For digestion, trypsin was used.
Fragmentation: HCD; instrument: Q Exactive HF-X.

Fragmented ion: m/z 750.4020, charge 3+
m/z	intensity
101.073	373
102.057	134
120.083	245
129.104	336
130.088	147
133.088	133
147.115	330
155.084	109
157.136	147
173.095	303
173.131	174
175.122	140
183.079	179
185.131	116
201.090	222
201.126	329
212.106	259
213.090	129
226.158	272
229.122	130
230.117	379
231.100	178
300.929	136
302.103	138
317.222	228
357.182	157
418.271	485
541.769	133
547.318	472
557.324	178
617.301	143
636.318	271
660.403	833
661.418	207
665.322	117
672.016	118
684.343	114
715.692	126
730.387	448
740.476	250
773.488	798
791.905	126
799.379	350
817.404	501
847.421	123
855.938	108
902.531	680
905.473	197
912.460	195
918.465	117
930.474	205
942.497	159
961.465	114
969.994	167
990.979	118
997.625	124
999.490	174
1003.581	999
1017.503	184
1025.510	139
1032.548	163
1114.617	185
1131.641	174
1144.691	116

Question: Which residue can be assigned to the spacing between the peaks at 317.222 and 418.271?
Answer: Observed 101.049, residue mass 101.048, matched to threonine (T).

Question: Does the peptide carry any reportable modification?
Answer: Negative.

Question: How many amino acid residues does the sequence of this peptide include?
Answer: Residues: 20.

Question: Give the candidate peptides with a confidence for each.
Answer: EAPKFEDLSTQTEILETGIK
ID confidence: near certain, 99%

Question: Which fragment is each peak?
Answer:
1003.581  y9
660.403  y6
773.488  y7
902.531  y8
418.271  y4
547.318  y5
730.387  int. PKFEDL
230.117  int. TQ
101.073  immonium Q
799.379  b7-H2O
129.104  y1-H2O
147.115  y1
201.126  y4-NH3++
173.095  a2
226.158  int. PK
212.106  int. TQ-H2O
120.083  immonium F
317.222  y3
201.090  b2
930.474  b8
912.460  b8-H2O
1114.617  y10-NH3
1017.503  b9
183.079  b2-H2O
557.324  y10-H2O++
231.100  int. TE
999.490  b9-H2O
1131.641  y10
130.088  y1-NH3
617.301  int. PKFED
102.057  a1
229.122  int. DL
213.090  int. TE-H2O
684.343  b6-H2O